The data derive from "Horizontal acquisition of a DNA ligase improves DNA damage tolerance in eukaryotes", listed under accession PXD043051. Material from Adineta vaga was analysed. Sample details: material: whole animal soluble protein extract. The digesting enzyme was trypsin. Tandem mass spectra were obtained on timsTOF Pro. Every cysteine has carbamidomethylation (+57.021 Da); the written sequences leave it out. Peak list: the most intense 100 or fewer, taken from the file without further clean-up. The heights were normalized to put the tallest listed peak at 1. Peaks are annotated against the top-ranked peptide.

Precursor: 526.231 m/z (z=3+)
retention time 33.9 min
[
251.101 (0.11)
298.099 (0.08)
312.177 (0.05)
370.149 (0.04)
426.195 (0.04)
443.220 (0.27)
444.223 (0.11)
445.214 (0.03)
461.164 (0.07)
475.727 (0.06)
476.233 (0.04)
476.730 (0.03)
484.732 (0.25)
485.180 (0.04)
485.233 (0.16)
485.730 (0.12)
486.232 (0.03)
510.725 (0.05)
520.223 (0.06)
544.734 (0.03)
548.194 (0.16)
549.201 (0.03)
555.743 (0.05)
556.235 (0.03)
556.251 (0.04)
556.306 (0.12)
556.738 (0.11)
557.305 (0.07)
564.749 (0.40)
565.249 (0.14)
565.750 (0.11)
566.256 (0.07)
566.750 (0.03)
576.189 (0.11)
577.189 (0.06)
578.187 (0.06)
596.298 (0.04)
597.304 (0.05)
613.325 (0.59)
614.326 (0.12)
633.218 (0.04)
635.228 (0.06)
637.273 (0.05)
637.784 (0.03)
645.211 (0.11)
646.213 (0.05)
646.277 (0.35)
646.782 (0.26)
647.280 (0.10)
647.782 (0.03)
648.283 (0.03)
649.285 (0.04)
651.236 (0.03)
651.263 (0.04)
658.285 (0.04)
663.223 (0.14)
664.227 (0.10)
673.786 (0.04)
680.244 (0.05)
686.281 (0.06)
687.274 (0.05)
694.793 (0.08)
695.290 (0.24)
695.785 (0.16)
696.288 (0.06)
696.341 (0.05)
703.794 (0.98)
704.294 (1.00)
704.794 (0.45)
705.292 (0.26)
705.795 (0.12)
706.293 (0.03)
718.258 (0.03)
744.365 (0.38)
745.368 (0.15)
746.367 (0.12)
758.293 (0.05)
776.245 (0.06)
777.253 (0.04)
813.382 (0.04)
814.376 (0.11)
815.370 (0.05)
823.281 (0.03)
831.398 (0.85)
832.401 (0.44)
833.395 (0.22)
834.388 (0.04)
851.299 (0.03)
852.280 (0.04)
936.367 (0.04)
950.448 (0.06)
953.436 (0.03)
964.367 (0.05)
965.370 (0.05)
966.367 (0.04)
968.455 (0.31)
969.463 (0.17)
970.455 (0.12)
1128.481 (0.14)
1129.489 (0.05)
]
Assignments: int CH = 298.099; y2 = 312.177; y3-17 = 426.195; y3 = 443.220; y3 M+1 = 444.223; int YCH = 461.164; y8-18(2+) = 475.727; y8-18(2+) M+1 = 476.233; y8(2+) = 484.732; y8(2+) M+1 = 485.233; y8(2+) M+2 = 485.730; y8(2+) M+3 = 486.232; prec-18(3+) = 520.223; int YCHS = 548.194; int YCHS M+1 = 549.201; y9-18(2+) = 555.743; y9-17(2+) = 556.235; y4 = 556.306; y4 M+1 = 557.305; y9(2+) = 564.749; y9(2+) M+1 = 565.249; y9(2+) M+2 = 565.750; y9(2+) M+3 = 566.256; int DYCH = 576.189; int DYCH M+1 = 577.189; y5-17 = 596.298; y5 = 613.325; y5 M+1 = 614.326; y10-18(2+) = 637.273; y10(2+) = 646.277; y10(2+) M+1 = 646.782; y10(2+) M+2 = 647.280; y10(2+) M+3 = 647.782; y11-18(2+) = 694.793; y11(2+) = 703.794; y11(2+) M+1 = 704.294; y11(2+) M+2 = 704.794; y11(2+) M+3 = 705.292; y6 = 744.365; y6 M+1 = 745.368; y6 M+2 = 746.367; y7-18 = 813.382; y7-17 = 814.376; y7 = 831.398; y7 M+1 = 832.401; a8 = 936.367; y8-18 = 950.448; b8 = 964.367; b8 M+1 = 965.370; b8 M+2 = 966.367; y8 = 968.455; y8 M+1 = 969.463; y9 = 1128.481; y9 M+1 = 1129.489
First choice: GLDYCHSMGIMHR (confidence 99%)
Intensity explained: 77%
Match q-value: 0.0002
Measured neutral mass: 1575.671 Da
Order taken from the database: G1-L2, H12-R13